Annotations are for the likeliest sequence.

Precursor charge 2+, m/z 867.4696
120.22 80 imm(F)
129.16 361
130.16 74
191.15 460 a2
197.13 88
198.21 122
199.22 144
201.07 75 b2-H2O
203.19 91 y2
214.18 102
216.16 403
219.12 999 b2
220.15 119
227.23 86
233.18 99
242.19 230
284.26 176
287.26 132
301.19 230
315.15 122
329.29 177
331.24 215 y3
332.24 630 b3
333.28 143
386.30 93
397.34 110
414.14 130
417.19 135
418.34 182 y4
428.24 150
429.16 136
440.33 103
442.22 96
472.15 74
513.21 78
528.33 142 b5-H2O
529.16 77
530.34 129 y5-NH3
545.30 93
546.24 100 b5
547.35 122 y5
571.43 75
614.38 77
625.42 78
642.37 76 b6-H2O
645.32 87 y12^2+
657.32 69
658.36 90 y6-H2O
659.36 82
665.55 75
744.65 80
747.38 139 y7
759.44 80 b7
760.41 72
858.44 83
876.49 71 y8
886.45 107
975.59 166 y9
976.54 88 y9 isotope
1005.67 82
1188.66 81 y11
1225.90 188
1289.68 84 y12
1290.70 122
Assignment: AFLLTNVVEAEESKLA [firm, 99%]
Modified residues: none; Mass error: -0.0 ppm; Matched intensity: 44%; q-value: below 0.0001; Taxon: Mycolicibacterium smegmatis; Observed mass: 1732.925 Da; Stretches of unproven order: A1-F2, N6-V7, A10-E11, L15-A16

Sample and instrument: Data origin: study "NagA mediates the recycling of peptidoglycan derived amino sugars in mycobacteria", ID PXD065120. The specimen is from Mycolicibacterium smegmatis. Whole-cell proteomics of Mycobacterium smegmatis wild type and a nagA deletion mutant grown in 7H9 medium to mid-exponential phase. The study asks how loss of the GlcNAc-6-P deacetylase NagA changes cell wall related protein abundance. The sample: material: whole cells; medium: Middlebrook 7H9; time: mid-exponential phase (OD600 0.8); genotype: wild type. The proteins were cleaved with trypsin. Acquisition instrument: Orbitrap Fusion. MS2 resolution: low (0.5 m/z tolerance).